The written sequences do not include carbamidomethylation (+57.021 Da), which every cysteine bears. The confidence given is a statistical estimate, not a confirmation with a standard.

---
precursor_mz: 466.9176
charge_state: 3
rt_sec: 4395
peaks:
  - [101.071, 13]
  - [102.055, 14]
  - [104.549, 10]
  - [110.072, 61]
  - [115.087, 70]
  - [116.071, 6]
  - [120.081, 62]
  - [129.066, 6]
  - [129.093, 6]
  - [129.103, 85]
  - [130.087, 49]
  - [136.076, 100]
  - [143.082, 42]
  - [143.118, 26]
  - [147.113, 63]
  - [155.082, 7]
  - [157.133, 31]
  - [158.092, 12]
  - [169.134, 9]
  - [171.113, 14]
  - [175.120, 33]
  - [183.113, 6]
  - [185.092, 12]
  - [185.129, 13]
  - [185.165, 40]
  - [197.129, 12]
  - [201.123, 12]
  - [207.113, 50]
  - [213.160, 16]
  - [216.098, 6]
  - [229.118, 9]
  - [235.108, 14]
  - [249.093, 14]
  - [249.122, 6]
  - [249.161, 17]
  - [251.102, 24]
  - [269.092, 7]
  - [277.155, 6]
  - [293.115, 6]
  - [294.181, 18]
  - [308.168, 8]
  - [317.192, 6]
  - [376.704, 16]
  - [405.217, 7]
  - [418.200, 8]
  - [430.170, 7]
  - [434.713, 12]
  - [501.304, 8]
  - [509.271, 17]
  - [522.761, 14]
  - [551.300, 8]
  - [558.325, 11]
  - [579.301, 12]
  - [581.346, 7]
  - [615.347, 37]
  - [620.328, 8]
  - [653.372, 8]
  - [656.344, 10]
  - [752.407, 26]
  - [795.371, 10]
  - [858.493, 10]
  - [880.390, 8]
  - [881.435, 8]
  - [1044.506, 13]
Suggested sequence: AAVIYEHGGPGSIK (secure)
Molecular formula: C63H99N17O19
Share of listed intensity explained: 61%
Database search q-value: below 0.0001
From protein: Chlorophyll synthesis pathway protein BchC (L490_0932, A0ABR4RH52)
Location: 3-16
Order not fixed by the main ion series: Y5-E6, P10-I13
Peaks accounted for: y1 at 147.113, y5 at 501.304, y6 at 558.325, y7 at 615.347, y8 at 752.407, y8²⁺ at 376.704, y10 at 1044.506, y10²⁺ at 522.761, y11²⁺ at 579.301, b2 at 143.082, y1-H2O at 129.103, y1-NH3 at 130.087, y12-NH3²⁺ at 620.328, a2 at 115.087, int(AV-CO) at 143.118, int(GP) at 155.082, int(AV) at 171.113, int(SI-H2O) at 183.113, int(VI-CO) at 185.165, int(SI) at 201.123, int(VI) at 213.160, int(IY-CO) at 249.161, int(IY) at 277.155, int(YE) at 293.115, int(YEH) at 430.170, imm E at 102.055, imm H at 110.072, imm Y at 136.076

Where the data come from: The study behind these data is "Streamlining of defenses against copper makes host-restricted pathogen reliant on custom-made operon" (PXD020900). The sample is from Bordetella bronchiseptica. Conditions of this sample: material: cells; medium: Stainer-Scholte medium. The proteins underwent trypsin digestion. Spectra from Q Exactive.